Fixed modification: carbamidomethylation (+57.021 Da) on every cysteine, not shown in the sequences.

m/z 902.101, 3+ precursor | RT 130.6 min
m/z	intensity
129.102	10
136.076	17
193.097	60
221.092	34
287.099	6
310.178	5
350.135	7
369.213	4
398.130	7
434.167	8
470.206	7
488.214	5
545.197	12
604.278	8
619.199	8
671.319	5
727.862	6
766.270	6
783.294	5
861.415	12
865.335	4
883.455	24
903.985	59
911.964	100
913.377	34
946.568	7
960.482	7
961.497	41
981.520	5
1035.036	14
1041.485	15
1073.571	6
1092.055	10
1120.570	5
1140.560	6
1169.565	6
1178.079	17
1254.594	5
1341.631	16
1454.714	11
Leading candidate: GYEN[Deamidated]GNFVGPTIISNVKPNMTCYK
Estimated confidence: 99%
Modifications: deamidation on N4 | Matched intensity: 74% | Bonds covered: 15 of 23 | Organism: Homo sapiens | Observed mass: 2703.281 Da
Fragment matches:
310.178: y2
470.206: y3
1041.485: y8
1140.560: y9
1254.594: y10
1341.631: y11
671.319: y11++
1454.714: y12
727.862: y12++
883.455: y15++
911.964: y16++
961.497: y17++
1035.036: y18++
1092.055: y19++
1120.570: y20++
1178.079: y21++
221.092: b2
350.135: b3
783.294: b7
129.102: y1-H2O
1169.565: y21-NH3++
619.199: b6-NH3
766.270: b7-NH3
865.335: b8-NH3
193.097: a2
287.099: int N[Deamidated]GN
369.213: int GPTI
434.167: int N[Deamidated]GNF
136.076: Y immonium

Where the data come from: The sample was taken from Homo sapiens. Recorded for this sample: material: prostate tissue, FFPE radical prostatectomy; extract: whole cell protein extract, FASP digest; method: super-SILAC spike-in, SAX fractionation, Q Exactive. Digestion was done with trypsin. MS2 fragmentation method: HCD.